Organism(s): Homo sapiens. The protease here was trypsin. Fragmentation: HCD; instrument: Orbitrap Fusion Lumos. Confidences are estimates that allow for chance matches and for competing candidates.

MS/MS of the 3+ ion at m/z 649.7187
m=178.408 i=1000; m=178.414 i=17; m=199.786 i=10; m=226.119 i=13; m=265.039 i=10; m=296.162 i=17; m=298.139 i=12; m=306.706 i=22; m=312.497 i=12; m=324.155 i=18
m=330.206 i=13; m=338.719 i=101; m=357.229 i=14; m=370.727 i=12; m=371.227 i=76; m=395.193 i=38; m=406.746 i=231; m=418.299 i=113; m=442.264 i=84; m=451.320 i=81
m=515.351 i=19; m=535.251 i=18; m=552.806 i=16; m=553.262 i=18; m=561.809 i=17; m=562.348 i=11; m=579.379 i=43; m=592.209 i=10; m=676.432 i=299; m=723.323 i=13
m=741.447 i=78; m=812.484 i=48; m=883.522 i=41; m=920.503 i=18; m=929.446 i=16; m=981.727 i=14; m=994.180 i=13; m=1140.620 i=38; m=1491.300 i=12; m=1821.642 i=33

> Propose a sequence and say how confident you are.
(tmtpro)-LPPEAASTSLPQK(tmtpro) [0.99]

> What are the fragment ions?
298.139 internal-PEA, 324.155 internal-PPE, 330.206 y3-NH3++, 338.719 y3++, 395.193 internal-PPEA, 418.299 b1, 451.320 y1, 515.351 b2, 553.262 internal-PPEAAS, 562.348 y2-NH3, 579.379 y2, 676.432 y3, 741.447 b4, 812.484 b5, 883.522 b6, 1140.620 b9-H2O

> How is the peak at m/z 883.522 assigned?
The signal at m/z 883.522 is annotated b6: the first 6 residues (LPPEAA), charge 1+.

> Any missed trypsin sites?
Zero.

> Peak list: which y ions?
y1, y2 and y3.

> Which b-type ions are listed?
b1, b2, b4, b5 and b6.